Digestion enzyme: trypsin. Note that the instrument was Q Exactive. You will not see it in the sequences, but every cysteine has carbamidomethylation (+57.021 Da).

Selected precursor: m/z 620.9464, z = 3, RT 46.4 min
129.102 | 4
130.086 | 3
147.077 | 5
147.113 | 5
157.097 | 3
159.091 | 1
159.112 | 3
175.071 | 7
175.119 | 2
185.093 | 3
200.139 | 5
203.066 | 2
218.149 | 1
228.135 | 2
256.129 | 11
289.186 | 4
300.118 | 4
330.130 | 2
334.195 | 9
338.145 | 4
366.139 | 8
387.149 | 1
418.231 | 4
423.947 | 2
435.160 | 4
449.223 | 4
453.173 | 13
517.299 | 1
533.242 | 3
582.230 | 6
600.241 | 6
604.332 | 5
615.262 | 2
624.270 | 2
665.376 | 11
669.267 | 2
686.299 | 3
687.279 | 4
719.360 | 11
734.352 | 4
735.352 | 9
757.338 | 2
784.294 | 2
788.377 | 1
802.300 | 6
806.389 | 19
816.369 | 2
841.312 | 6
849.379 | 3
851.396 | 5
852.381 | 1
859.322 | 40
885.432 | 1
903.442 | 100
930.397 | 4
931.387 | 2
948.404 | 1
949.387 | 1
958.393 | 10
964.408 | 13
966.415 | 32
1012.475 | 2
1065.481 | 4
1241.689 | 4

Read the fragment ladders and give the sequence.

Precursor m/z = 620.9464, charge = 3+, neutral mass = 1859.817 Da.

The y series is read from the C-terminus and starts from water plus a proton (19.018):
y1 147.113: +128.095 = K
y2 218.149: +71.036 = A
y3 289.186: +71.037 = A
y4 418.231: +129.045 = E
y5 517.299: +99.068 = V
y6 604.332: +87.033 = S
y7 719.360: +115.028 = D
y8 806.389: +87.029 = S
y9 903.442: +97.053 = P
Step from the last y ion to MH+: 957.38 = a gap, left open

b ions: N-terminus first, starting mass one proton (1.007):
b? 366.139: +365.132 = a gap, left open
b? 453.173: +87.034 = S
b? 600.241: +147.068 = F
b? 687.279: +87.038 = S
b? 802.300: +115.021 = D
b? 859.322: +57.022 = G
b? 958.393: +99.071 = V

Reading, N- to C-terminus: [gap 365.132]SFSDGVPSDSVEAAK (unresolved stretches are given as masses).

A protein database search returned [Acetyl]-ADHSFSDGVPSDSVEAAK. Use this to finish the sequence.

- [Acetyl]-ADH: calculated 365.134, observed 365.132
The whole peptide comes to 1859.817 Da, against 1859.817 measured.

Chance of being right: 0.99
Fragment matches: 129.102 [y1-H2O+], 130.086 [y1-NH3+], 147.113 [y1+], 157.097 [GV internal], 175.071 [SD-CO internal], 185.093 [PS internal], 200.139 [y2-H2O+], 203.066 [SD internal], 218.149 [y2+], 289.186 [y3+], 300.118 [PSD internal], 338.145 [a3+], 366.139 [b3+], 387.149 [PSDS internal], 418.231 [y4+], 435.160 [b4-H2O+], 453.173 [b4+], 517.299 [y5+], 582.230 [b5-H2O+], 600.241 [b5+], 604.332 [y6+], 615.262 [precursor-NH3+++], 669.267 [b6-H2O+], 687.279 [b6+], 719.360 [y7+], 784.294 [b7-H2O+], 788.377 [y8-H2O+], 802.300 [b7+], 806.389 [y8+], 841.312 [b8-H2O+], 859.322 [b8+], 885.432 [y9-H2O+], 903.442 [y9+], 930.397 [a9+], 958.393 [b9+]